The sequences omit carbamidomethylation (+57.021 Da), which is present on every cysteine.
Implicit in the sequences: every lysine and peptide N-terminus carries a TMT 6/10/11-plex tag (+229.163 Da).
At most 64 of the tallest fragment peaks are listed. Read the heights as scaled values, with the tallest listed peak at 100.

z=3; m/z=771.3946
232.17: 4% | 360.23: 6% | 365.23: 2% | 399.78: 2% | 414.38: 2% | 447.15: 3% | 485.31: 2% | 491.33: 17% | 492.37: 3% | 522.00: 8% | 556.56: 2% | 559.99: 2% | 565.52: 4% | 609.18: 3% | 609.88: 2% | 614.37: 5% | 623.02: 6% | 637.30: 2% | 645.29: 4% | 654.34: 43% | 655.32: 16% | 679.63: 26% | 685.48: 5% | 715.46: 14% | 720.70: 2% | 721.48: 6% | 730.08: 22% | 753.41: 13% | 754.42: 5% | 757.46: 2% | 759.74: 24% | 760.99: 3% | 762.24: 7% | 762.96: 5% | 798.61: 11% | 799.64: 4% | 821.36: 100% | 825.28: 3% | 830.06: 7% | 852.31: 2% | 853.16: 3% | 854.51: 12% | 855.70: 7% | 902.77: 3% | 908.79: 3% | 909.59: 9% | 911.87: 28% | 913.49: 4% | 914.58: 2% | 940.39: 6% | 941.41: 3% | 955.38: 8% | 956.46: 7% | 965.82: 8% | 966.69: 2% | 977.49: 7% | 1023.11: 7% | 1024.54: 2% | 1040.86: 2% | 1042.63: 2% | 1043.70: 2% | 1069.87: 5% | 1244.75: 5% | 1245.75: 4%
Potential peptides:
* ALAEALDESDLTTVYMQGR: confident
Mods: only the fixed ones | Calculated monoisotopic mass: 2311.1569 Da | Mass error: +2.2 ppm | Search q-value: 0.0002 | Protein: F-box domain-containing protein (PAPYR_1809, A0ABQ8UY73) | Protein's organism: Paratrimastix pyriformis | Stretches of unproven order: A1-L2, A3-E4, G18-R19
What each peak is:
232.17 → y2
360.23 → y3
414.38 → b2
491.33 → y4
492.37 → y4 iso1
565.52 → b9(2+)
614.37 → b4
623.02 → b10(2+)
654.34 → y5
655.32 → y5 iso1
679.63 → b11(2+)
685.48 → b5
730.08 → b12(2+)
753.41 → y6
754.42 → y6 iso1
798.61 → b6
799.64 → b6 iso1
821.36 → b14-H2O(2+)
830.06 → b14(2+)
854.51 → y7
855.70 → y7 iso1
911.87 → b15(2+)
913.49 → b7
914.58 → b7 iso1
955.38 → y8
1024.54 → b8-H2O
1042.63 → b8
1043.70 → b8 iso1
1244.75 → b10
1245.75 → b10 iso1

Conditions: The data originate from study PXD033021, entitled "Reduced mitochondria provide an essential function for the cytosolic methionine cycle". The sample derives from Paratrimastix pyriformis. The sample: material: cells; tmt channels: differential centrifugation subcellular fractions (LOPIT). The peptides result from digestion with trypsin. Recorded with CID fragmentation (instrument: Orbitrap Fusion). The fragment scans are low resolution (about ±0.5 m/z).